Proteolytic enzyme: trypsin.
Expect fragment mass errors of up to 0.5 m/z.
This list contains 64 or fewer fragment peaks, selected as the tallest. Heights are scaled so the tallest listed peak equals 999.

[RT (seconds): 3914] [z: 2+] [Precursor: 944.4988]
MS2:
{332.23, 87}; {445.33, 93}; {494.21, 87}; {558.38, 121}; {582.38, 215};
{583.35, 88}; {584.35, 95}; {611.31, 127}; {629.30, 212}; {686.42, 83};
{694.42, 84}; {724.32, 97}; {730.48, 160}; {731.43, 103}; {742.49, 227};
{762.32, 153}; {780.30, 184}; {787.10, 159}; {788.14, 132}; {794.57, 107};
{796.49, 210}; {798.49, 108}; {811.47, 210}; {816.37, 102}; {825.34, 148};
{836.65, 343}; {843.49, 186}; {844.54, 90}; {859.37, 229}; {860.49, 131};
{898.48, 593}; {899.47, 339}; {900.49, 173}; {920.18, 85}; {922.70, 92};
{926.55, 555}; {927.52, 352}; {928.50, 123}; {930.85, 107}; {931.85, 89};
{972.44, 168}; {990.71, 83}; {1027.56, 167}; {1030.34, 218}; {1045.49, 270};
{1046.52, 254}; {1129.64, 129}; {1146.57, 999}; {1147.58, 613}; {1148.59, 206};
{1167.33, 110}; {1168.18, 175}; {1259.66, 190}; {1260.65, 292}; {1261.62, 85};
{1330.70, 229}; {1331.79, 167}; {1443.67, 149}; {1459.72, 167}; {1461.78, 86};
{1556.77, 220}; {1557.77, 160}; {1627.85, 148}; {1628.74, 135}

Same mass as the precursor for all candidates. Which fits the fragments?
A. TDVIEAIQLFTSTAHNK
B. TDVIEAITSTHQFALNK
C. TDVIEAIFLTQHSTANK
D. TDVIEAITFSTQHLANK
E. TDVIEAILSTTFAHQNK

D.

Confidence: almost certain
Marked peaks:
y3	332.23
y4	445.33
y5	582.38
y7	811.47
y8	898.48
y9	1045.49
y10	1146.57
y11	1259.66
y12	1330.70
y13	1459.72
y13²⁺	730.48
y14²⁺	787.10
y15²⁺	836.65
b5	558.38
b6	629.30
b7	742.49
b8	843.49
b13	1443.67
b14	1556.77
b15	1627.85
y9-H2O	1027.56
b6-H2O	611.31
b7-H2O	724.32
b8-H2O	825.34
b9-H2O	972.44
y5 M+1	583.35
b8 M+1	844.54
y8 M+1	899.47
y10 M+1	1147.58
y12 M+1	1331.79
b14 M+1	1557.77
b15 M+1	1628.74